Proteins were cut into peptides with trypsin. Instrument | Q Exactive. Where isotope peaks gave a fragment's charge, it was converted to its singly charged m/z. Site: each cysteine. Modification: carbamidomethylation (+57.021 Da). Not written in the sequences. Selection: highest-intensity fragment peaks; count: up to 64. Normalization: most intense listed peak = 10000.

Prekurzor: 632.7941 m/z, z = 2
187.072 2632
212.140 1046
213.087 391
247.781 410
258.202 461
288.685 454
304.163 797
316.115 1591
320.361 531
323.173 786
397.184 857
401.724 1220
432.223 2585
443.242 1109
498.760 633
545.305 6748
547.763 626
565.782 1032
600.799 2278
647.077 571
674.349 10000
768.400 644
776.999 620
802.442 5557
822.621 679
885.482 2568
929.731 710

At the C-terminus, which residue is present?
Residue: arginine (R).

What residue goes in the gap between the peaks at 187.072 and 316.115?
The difference is 129.043, which corresponds to glutamate (E), residue mass 129.043.

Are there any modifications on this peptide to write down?
Modified: yes (oxidation on M4).

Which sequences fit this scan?
ADEM(+15.99)KEIQER
Assignment confidence: 99%
Alternatives: none

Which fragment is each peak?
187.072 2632 b2
212.140 1046 ?
213.087 391 ?
247.781 410 ?
258.202 461 ?
288.685 454 ?
304.163 797 y2
316.115 1591 b3
320.361 531 ?
323.173 786 ?
397.184 857 ?
401.724 1220 y6++
432.223 2585 y3
443.242 1109 ?
498.760 633 ?
545.305 6748 y4
547.763 626 ?
565.782 1032 ?
600.799 2278 p-CH4SO++
647.077 571 ?
674.349 10000 y5
768.400 644 ?
776.999 620 ?
802.442 5557 y6
822.621 679 ?
885.482 2568 y7-CH4SO
929.731 710 ?

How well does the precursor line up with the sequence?
Theoretical m/z 632.7955; mass error -2.3 ppm.

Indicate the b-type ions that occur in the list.
b2 and b3.

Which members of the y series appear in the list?
y2, y3, y4, y5 and y6.

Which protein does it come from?
Transcriptional regulator protein Pur-beta (PURB, Q96QR8), residues 276 to 285.